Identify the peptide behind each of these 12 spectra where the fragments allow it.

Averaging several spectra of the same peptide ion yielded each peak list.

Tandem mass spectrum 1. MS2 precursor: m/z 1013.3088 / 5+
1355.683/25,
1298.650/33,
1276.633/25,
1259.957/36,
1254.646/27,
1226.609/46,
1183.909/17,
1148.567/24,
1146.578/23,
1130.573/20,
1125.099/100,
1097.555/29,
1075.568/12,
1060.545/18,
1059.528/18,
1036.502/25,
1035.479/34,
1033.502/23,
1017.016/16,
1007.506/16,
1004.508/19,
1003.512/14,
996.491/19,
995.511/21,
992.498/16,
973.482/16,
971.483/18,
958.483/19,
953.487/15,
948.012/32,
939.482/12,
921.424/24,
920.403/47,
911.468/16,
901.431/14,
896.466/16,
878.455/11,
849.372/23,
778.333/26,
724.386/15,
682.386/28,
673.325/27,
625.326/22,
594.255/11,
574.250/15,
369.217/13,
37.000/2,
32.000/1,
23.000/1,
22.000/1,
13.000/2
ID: FEPEAVIN[+0.9840]VATLTGAC[+57.0215]VIALGHHITGLM[+15.9949]ANHNPLAHELIAASEQSGDR
Reliability: 40%
Close rivals: FEPEAVINVATLTGAC[+57.0215]VIALGHHITGLM[+15.9949]ANHN[+0.9840]PLAHELIAASEQSGDR, 10%; FEPEAVINVATLTGAC[+57.0215]VIALGHHITGLM[+15.9949]AN[+0.9840]HNPLAHELIAASEQSGDR, 5%; something else, 45%
Fragment matches (best match): b5 at 574.25; internal-PEAVIN[+0.9840] at 625.33; b6 at 673.33; y7 at 778.33; y8 at 849.37; b8 at 901.43; y9 at 920.40; y10 at 1033.50; y30 3+ at 1059.53; y11 at 1146.58; y36 3+ at 1259.96

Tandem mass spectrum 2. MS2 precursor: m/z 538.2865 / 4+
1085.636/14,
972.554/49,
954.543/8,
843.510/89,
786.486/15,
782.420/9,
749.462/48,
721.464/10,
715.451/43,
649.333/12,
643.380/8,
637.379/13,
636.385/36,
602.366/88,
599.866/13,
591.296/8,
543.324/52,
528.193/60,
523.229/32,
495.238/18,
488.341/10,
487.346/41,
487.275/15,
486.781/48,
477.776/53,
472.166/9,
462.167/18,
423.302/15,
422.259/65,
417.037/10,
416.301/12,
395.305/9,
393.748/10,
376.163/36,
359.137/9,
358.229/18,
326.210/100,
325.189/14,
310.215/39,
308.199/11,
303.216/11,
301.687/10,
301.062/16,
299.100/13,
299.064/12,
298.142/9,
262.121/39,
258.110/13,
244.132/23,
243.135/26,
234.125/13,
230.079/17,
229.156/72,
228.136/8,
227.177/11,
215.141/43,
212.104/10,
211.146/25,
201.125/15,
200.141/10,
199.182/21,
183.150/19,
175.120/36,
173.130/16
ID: FNNFINDSLLEGAIDALKR
Reliability: 99%
Formula: C96H152N26O30; Bonds covered: 14 of 18; Residues the ladder does not order: F1-N2, I5-D7, D15-A16
Fragment matches: internal-SL-CO at 173.13; y1 at 175.12; internal-LL-CO at 199.18; y3-NH3 2+ at 200.14; internal-SL at 201.13; internal-LE-CO at 215.14; internal-LL at 227.18; internal-IN at 228.14; internal-ND at 230.08; a2 at 234.13; internal-LE at 243.14; internal-EGA at 258.11; b2 at 262.12; y5 2+ at 301.69; y2 at 303.22; y6 2+ at 358.23; b3-NH3 at 359.14; b3 at 376.16; y7 2+ at 393.75; y3 at 416.30; y8 2+ at 422.26; y9-H2O 2+ at 477.78; y9 2+ at 486.78; y9 2+ M+1 at 487.28; a4 at 495.24; b4 at 523.23; y10 2+ at 543.32; y11 2+ at 599.87; y5 at 602.37; y12 2+ at 643.38; y6 at 715.45; y7 at 786.49; y8 at 843.51; y9-H2O at 954.54; y9 at 972.55; y10 at 1085.64

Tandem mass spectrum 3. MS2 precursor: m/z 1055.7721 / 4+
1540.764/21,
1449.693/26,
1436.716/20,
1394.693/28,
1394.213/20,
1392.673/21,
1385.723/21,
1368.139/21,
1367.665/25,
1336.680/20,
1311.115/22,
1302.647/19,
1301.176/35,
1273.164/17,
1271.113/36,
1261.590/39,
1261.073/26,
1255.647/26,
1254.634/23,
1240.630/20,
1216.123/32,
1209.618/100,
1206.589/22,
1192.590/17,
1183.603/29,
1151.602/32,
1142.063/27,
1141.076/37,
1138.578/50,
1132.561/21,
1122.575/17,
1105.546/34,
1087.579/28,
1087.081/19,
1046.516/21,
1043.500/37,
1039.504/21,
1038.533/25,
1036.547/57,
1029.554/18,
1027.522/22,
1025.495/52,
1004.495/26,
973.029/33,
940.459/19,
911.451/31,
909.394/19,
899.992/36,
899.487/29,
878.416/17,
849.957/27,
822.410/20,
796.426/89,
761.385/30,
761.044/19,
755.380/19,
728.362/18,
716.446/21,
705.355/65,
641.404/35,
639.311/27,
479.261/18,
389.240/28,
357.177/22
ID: ETC[+57.0215]HEVLKELGTKDDLLEVAMELEN[+0.9840]IALNDPYFIEK
Reliability: 90%
Formula: C186H295N43O64S2; Bonds covered: 12 of 35; Residues the ladder does not order: E1-D15, L16-V19, L23-N25, P31-F33, I34-K36
Fragment matches: y3 at 389.24; internal-HEVL at 479.26; b20 3+ at 761.04; b20 3+ M+1 at 761.39; y6 at 796.43; b15 2+ at 878.42; y7 at 911.45; b26 3+ at 1004.50; y8 at 1025.50; y18-H2O 2+ at 1046.52; b19 2+ at 1105.55; b20-NH3 2+ at 1132.56; y9 at 1138.58; b20 2+ at 1141.08; y10-NH3 at 1192.59; b21 2+ at 1206.59; y10 at 1209.62; b22 2+ at 1271.11; b25 2+ at 1449.69

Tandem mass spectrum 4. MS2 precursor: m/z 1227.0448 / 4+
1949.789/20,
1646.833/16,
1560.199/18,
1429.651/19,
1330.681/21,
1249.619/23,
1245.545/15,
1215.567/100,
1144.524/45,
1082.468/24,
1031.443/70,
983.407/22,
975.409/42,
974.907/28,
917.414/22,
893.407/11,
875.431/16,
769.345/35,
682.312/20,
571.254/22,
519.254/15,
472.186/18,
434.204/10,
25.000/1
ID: FQTTEYPTYKHDTSDYGFSYGAGLQFN[+0.9840]PMENVALDFSYEQSR
Reliability: 40%
Close rivals: FQTTEYPTYKHDTSDYGFSYGAGLQFNPMEN[+0.9840]VALDFSYEQSR, 20%; something else, 40%
Fragment matches (best match): internal-PMEN at 472.19; y4 at 519.25; internal-PMENV at 571.25; y5 at 682.31; y6 at 769.35; y15 2+ at 893.41; y8 at 1031.44; b18-H2O 2+ at 1082.47; y9 at 1144.52; y10 at 1215.57; b25 2+ at 1429.65

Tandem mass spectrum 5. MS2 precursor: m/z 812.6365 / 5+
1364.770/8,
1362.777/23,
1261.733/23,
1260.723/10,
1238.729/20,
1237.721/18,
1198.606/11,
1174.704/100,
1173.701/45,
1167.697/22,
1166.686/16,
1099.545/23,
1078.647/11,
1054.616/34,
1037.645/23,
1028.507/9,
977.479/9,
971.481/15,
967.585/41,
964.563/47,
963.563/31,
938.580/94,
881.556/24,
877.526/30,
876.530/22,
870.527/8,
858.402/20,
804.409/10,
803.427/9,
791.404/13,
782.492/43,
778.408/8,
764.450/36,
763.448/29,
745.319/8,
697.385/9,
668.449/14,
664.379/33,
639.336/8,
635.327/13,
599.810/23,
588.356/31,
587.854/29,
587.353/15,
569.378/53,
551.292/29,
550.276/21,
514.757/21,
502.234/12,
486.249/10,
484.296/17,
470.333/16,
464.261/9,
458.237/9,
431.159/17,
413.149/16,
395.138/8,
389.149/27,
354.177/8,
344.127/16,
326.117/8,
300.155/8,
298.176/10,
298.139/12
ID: EVPEAIVGAGTVLN[+0.9840]PQQLAEVTEAGAQFAISPGLTEPLLK
Reliability: 60%
Close rivals: something else, 40%
Fragment matches: a3 at 298.18; y4 at 470.33; y9 2+ at 484.30; b6 at 639.34; y8 at 870.53; y9 at 967.59; y10 at 1054.62; y11 at 1167.70; y12 at 1238.73

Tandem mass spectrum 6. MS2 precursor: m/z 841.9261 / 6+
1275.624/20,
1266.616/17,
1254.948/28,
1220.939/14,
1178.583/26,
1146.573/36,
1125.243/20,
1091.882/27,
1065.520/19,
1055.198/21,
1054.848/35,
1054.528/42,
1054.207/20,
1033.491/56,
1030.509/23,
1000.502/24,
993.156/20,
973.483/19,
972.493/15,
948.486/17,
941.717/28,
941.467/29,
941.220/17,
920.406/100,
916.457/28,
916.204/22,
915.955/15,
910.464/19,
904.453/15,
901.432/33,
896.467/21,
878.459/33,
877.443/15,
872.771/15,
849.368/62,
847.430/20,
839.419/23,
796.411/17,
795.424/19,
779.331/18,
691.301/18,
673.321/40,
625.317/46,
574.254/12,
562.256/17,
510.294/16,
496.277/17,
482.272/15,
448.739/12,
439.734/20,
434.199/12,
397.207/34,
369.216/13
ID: FEPEAVIDVATLTGAC[+57.0215]VIALGHHITGLMANHNPLAHELIAASEQSGDR
Reliability: 90%
Formula: C219H349N63O70S2; Bonds covered: 20 of 47; Residues the ladder does not order: F1-A5, I7-D8, A10-T13, G14-V17, L20-I24, T25-M28, A29-H31, P33-H36, A41-S42, S45-R48
Fragment matches: internal-PEAV at 397.21; y4 at 434.20; internal-PEAVI at 510.29; y5 at 562.26; b5 at 574.25; internal-PEAVID at 625.32; b6 at 673.32; y6 at 691.30; y16 2+ at 847.43; y8 at 849.37; b8 at 901.43; y17 2+ at 904.45; y9 at 920.41; a9 at 972.49; b9 at 1000.50; y29 3+ at 1030.51; y10 at 1033.49; y30 3+ at 1054.21; y30 3+ M+1 at 1054.53; y30 3+ M+2 at 1054.85; y30 3+ M+3 at 1055.20; y20 2+ at 1065.52; y31 3+ at 1091.88; y11 at 1146.57; y22-H2O 2+ at 1178.58; y35 3+ at 1220.94; y24 2+ at 1266.62; y12 at 1275.62

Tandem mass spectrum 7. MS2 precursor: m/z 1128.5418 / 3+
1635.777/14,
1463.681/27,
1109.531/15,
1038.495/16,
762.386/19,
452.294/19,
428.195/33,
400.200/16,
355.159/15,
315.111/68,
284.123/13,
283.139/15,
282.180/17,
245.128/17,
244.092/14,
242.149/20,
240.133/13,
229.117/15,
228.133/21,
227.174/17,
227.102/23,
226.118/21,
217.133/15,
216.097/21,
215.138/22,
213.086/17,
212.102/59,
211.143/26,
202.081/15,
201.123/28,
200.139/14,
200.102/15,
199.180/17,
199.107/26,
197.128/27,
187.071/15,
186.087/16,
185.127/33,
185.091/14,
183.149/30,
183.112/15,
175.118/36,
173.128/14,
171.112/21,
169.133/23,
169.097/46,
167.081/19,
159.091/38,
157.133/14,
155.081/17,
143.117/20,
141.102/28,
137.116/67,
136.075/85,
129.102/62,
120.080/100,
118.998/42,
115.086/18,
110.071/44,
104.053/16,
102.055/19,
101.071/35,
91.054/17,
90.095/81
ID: GAPN[+0.9840]C[+57.0215]LLLADLPFMAYATPEQAFENAATVMR
Reliability: 60%
Close rivals: something else, 40%
Fragment matches: a2 at 101.07; imm(E) at 102.06; imm(M) at 104.05; imm(F) at 120.08; imm(Y) at 136.08; y1 at 175.12; b3 at 226.12; y4-NH3 2+ at 245.13; internal-APN[+0.9840] at 284.12; internal-PEQ at 355.16; y7 at 762.39; y9 at 1038.50; y10 at 1109.53; y13 at 1463.68; y15 at 1635.78

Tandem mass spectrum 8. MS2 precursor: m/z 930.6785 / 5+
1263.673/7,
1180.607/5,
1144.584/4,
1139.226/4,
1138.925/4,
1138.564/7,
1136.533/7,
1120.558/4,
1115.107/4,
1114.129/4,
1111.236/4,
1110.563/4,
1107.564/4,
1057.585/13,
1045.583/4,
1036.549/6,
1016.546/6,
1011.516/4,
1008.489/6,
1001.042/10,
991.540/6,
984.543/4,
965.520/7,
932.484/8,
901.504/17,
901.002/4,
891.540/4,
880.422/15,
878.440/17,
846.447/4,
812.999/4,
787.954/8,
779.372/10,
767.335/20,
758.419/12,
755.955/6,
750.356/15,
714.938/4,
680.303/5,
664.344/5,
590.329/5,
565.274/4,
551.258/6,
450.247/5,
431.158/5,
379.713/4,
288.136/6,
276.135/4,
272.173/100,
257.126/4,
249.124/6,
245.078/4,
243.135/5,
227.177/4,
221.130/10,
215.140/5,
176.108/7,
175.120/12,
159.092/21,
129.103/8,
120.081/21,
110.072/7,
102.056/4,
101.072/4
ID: FTGANTLEVEGEN[+0.9840]GKTVINFDNAIIAAGSRPIQLPFIPHEDPR
Reliability: 55%
Close rivals: FTGAN[+0.9840]TLEVEGENGKTVINFDNAIIAAGSRPIQLPFIPHEDPR, 15%; FTGANTLEVEGENGKTVIN[+0.9840]FDNAIIAAGSRPIQLPFIPHEDPR, 10%; FTGANTLEVEGENGKTVINFDN[+0.9840]AIIAAGSRPIQLPFIPHEDPR, 10%
Fragment matches (best match): imm(Q) at 101.07; imm(E) at 102.06; imm(H) at 110.07; imm(F) at 120.08; y1 at 175.12; internal-TL at 215.14; a2 at 221.13; internal-II at 227.18; internal-LE at 243.14; internal-EN[+0.9840] at 245.08; b2 at 249.12; y2 at 272.17; b3-H2O at 288.14; y6 at 750.36; y17 2+ at 965.52; y18 2+ at 1001.04; y19 2+ at 1057.59; y9 at 1107.56; y20 2+ at 1114.13

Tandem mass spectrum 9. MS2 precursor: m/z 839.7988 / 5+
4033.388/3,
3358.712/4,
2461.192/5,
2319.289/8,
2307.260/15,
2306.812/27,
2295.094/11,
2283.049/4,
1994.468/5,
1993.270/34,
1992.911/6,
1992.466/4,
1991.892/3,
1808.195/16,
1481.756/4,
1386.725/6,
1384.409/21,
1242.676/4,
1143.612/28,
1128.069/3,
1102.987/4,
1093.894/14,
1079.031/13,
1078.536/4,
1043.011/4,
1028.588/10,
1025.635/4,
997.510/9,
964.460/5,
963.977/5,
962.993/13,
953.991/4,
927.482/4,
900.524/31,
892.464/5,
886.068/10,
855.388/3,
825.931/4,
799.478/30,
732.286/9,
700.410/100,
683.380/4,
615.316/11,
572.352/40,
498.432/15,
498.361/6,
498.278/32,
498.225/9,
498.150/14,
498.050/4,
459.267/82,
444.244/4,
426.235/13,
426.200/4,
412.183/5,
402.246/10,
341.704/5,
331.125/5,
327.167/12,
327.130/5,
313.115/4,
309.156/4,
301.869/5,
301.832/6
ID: ETT[+79.9663]PTTVN[+0.9840]GGTVHFKGEVVN[+0.9840]AAC[+57.0215]AVDAGSVDQTVQLGQVR
Reliability: 40%
Close rivals: ETTPTT[+79.9663]VN[+0.9840]GGTVHFKGEVVN[+0.9840]AAC[+57.0215]AVDAGSVDQTVQLGQVR, 15%; ETTPT[+79.9663]TVN[+0.9840]GGTVHFKGEVVN[+0.9840]AAC[+57.0215]AVDAGSVDQTVQLGQVR, 10%; ET[+79.9663]TPTTVN[+0.9840]GGTVHFKGEVVN[+0.9840]AAC[+57.0215]AVDAGSVDQTVQLGQVR, 10%; something else, 25%
Fragment matches (best match): internal-N[+0.9840]GGT at 331.13; y3 at 402.25; y4 at 459.27; y5 at 572.35; y6-NH3 at 683.38; y6 at 700.41; y7 at 799.48; y8 at 900.52; y9 at 1028.59; b21-NH3 2+ at 1102.99; y10 at 1143.61; y11 at 1242.68; y13 at 1386.73

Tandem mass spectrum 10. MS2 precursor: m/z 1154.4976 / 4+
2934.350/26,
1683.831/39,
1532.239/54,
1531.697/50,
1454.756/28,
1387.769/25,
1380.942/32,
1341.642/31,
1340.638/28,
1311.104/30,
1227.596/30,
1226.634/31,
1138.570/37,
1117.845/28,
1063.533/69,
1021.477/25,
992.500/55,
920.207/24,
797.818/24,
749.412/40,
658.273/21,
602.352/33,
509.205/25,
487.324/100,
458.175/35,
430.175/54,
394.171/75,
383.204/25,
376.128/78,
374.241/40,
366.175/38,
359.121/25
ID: GGNM[+15.9949]VDQDWMDSSNPGTWTDESRHPDTQLN[+0.9840]YANEFDLNIK
Reliability: 85%
Close rivals: something else, 15%
Formula: C195H284N54O73S2; Bonds covered: 15 of 39; Residues the ladder does not order: G1-M4, D6-N14, P15-W18, T19-E21, S22-D26, T27-Q28, N33-E34, N38-K40
Fragment matches: internal-DQD at 359.12; y3 at 374.24; b4 at 376.13; internal-QDW at 430.18; b5-NH3 at 458.18; y4 at 487.32; y5 at 602.35; y6 at 749.41; y8 at 992.50; y26 3+ at 1021.48; y9 at 1063.53; y19 2+ at 1138.57; y10 at 1226.63; y22 2+ at 1311.10; y11 at 1341.64; y35 3+ at 1380.94; y12 at 1454.76; y26 2+ at 1531.70; y14 at 1683.83

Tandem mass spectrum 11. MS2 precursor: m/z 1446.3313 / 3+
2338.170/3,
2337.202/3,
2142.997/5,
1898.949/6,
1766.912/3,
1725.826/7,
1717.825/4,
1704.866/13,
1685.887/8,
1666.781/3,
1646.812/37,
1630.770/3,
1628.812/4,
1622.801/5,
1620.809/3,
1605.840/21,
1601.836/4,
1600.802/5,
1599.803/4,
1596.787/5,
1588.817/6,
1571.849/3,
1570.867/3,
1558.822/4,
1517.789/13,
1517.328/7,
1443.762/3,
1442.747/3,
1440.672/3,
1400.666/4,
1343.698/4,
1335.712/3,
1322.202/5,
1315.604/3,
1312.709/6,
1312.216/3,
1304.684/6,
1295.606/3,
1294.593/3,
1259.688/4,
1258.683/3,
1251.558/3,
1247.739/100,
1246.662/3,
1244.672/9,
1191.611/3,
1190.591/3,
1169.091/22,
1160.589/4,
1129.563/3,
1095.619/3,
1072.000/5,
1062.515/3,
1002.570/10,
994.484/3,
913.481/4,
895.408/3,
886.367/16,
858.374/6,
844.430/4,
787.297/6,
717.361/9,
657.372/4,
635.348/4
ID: FDGNTDHVPPGLSAEELESYN[+0.9840]DYDNANLYNDHVVASLIK
Reliability: 20%
Close rivals: FDGNTDHVPPGLSAEELESYNDYDNAN[+0.9840]LYNDHVVASLIK, 20%; FDGNTDHVPPGLSAEELESYNDYDN[+0.9840]ANLYNDHVVASLIK, 15%; something else, 45%
Fragment matches (best match): b7 at 787.30; a8 at 858.37; b8 at 886.37; y10 at 1095.62; y11 at 1258.68; y11 M+1 at 1259.69; y24 2+ at 1400.67; parent-NH3 3+ at 1440.67; y28 2+ at 1600.80; y29-NH3 2+ at 1620.81; b16 at 1666.78; y31-NH3 2+ at 1717.83; y32-H2O 2+ at 1766.91

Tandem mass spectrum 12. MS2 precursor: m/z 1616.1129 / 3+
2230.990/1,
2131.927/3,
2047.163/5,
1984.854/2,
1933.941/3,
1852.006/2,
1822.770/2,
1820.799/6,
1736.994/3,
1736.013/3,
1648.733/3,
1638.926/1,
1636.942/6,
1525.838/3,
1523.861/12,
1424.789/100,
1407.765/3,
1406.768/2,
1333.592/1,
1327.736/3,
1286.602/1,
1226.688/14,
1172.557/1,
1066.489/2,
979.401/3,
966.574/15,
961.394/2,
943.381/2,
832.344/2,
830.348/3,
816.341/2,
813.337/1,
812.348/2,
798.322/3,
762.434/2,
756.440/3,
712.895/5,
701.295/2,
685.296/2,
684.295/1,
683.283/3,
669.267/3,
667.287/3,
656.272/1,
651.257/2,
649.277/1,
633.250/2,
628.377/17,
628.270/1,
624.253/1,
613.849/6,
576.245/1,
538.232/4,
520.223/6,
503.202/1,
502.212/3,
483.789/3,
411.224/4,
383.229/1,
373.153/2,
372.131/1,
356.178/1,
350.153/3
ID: FMSTAMFYPC[+57.0215]NYGYIN[+0.9840]HTLSLDGDPVDVLVPTPYPLQPGSVIR
Reliability: 50%
Close rivals: FMSTAMFYPC[+57.0215]N[+0.9840]YGYINHTLSLDGDPVDVLVPTPYPLQPGSVIR, 40%
Fragment matches (best match): internal-AMF at 350.15; internal-PC[+57.0215]N at 372.13; internal-PVDV at 411.22; y9 2+ at 483.79; b5-H2O at 520.22; b5 at 538.23; y11 2+ at 613.85; y6 at 628.38; b6-H2O at 651.26; b6 at 669.27; y13 2+ at 712.90; y7 at 756.44; y14 2+ at 762.43; b7-H2O at 798.32; b7 at 816.34; b8-H2O at 961.39; y9 at 966.57; b8 at 979.40; y11 at 1226.69; y12 at 1327.74; y13-H2O at 1406.77; y13-NH3 at 1407.77; y13 at 1424.79; y14 at 1523.86; y15 at 1636.94; y16 at 1736.01; y16 M+1 at 1736.99; y19 at 2047.16

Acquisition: The biological source of the sample is Escherichia coli. The spectra were recorded with HCD fragmentation.